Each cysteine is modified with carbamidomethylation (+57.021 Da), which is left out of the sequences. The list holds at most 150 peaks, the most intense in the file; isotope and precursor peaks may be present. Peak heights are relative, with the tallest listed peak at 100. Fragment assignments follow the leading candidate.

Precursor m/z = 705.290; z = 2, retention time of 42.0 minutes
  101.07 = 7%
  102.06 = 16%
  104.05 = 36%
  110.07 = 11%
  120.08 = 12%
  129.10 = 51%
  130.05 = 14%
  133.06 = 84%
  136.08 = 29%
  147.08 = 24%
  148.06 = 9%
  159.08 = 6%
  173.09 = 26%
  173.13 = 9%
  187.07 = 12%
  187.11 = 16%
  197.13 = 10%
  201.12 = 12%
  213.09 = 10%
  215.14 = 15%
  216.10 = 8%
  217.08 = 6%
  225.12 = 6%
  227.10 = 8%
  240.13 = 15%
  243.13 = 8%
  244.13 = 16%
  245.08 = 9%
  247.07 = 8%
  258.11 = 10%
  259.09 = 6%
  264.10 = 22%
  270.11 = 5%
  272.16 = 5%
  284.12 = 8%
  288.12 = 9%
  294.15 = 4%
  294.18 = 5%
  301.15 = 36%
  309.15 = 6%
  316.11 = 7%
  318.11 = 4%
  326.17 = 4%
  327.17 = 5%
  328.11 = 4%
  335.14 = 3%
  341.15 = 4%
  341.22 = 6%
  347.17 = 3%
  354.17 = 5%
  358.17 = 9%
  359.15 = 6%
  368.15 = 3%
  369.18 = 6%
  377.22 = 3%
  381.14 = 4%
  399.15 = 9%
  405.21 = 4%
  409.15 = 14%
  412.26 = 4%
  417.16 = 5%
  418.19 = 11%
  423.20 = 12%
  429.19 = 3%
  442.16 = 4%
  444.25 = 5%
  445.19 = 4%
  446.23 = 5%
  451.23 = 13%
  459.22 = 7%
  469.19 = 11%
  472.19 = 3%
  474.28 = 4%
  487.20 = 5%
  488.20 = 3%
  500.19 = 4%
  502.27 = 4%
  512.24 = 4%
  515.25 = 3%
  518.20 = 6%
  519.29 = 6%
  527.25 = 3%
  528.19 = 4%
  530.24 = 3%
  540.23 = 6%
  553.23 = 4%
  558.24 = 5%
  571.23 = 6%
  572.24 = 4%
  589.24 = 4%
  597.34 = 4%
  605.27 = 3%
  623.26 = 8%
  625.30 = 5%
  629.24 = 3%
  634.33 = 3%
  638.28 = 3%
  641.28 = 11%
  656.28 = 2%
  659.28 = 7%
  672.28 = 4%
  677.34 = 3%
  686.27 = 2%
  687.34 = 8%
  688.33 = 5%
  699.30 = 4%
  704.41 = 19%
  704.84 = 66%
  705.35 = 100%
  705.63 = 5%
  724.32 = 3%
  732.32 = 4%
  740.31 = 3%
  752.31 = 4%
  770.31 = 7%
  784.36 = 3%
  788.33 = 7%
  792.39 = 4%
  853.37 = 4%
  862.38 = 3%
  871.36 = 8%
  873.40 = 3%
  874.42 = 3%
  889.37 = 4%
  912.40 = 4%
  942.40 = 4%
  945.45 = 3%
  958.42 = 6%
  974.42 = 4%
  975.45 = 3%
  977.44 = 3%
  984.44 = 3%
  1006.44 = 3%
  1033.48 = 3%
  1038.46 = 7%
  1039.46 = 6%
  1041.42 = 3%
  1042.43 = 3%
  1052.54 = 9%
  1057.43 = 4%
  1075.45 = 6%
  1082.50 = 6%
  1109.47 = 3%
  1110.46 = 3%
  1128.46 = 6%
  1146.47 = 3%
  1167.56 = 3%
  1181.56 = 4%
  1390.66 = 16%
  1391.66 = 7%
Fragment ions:
- 102.06: a(1)
- 104.05: Imm-M
- 133.06: y(1)
- 215.14: a(2)
- 225.12: b(2)-H2O
- 243.13: b(2)
- 247.07: y(2)-NH3
- 258.11: int. ADA
- 264.10: y(2)
- 270.11: int. DAT-H2O
- 288.12: int. DAT
- 316.11: int. EDA
- 318.11: y(3)-NH3
- 335.14: y(3)
- 354.17: b(3)-H2O
- 359.15: int. TADA
- 417.16: int. EDAT
- 429.19: int. LEDA
- 469.19: b(4)-H2O
- 487.20: b(4)
- 488.20: b(4) isotope
- 530.24: a(5)
- 540.23: b(5)-H2O
- 558.24: b(5)
- 641.28: b(6)-H2O
- 659.28: b(6)
- 770.31: b(7)-H2O
- 788.33: b(7)
- 871.36: b(8)-H2O
- 889.37: b(8)
- 942.40: b(9)-H2O
- 1057.43: b(10)-H2O
- 1075.45: b(10)
- 1128.46: b(11)-H2O
- 1146.47: b(11)
Top hit: ELEDATETADAMN
Probability: 0.99
PTMs: none; Formula: C55H88N14O27S; Intensity explained: 26%; Cleavages seen: 9 of 12; Species: Mus musculus

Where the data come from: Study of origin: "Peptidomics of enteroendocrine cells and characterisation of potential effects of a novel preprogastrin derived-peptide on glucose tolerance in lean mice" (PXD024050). Origin (species): Mus musculus. No digest: the peptides were measured without adding a protease. Spectrometer: Q Exactive.